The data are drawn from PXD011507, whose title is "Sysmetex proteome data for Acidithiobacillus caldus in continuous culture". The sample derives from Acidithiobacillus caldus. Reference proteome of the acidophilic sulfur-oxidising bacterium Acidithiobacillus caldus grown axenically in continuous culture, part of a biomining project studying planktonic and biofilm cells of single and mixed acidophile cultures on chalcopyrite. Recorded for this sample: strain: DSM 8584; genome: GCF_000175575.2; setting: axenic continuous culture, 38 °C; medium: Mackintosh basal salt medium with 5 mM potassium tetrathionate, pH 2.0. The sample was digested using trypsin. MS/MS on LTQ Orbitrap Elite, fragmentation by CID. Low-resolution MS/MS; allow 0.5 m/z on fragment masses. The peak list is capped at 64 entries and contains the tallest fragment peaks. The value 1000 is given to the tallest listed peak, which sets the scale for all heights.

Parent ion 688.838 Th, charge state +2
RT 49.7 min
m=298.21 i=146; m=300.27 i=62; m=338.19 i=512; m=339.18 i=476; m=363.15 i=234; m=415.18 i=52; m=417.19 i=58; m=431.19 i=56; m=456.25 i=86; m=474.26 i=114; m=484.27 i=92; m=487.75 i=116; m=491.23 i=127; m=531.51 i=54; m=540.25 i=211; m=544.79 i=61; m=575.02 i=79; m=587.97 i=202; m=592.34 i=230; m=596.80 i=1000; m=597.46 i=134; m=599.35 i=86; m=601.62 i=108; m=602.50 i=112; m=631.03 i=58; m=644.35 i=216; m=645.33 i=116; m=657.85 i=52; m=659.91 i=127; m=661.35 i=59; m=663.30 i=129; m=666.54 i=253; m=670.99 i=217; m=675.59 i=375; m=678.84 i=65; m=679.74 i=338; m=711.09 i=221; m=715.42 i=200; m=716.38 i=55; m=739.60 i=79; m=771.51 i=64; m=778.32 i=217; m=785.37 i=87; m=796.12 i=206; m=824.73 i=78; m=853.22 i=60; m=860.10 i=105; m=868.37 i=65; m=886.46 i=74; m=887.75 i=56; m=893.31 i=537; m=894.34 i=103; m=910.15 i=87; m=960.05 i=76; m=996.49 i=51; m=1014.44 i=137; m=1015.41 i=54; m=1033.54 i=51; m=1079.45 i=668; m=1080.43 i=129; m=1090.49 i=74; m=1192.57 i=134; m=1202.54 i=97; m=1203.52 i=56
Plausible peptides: {"AIIWDDATQGMR": 0.99}
Mods: none | Monoisotopic mass: 1375.6554 Da | Bond coverage: 9 of 11 | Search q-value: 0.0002 | Protein: Elongation factor G (fusA, A0A1E7YXP9) | Species: Acidithiobacillus caldus | Order taken from the database: A1-I2, G10-M11
Fragment assignments: 298.21 -> b3+ | 363.15 -> y3+ | 456.25 -> a4+ | 474.26 -> y4-NH3+ | 484.27 -> b4+ | 491.23 -> y4+ | 540.25 -> y9++ | 592.34 -> y5+ | 596.80 -> y10++ | 599.35 -> b5+ | 663.30 -> y6+ | 679.74 -> precursor-H2O++ | 778.32 -> y7+ | 785.37 -> b7+ | 868.37 -> b8-H2O+ | 886.46 -> b8+ | 893.31 -> y8+ | 894.34 -> y8+ isotope | 996.49 -> b9-H2O+ | 1014.44 -> b9+ | 1015.41 -> b9+ isotope | 1079.45 -> y9+ | 1080.43 -> y9+ isotope | 1192.57 -> y10+ | 1202.54 -> b11+ | 1203.52 -> b11+ isotope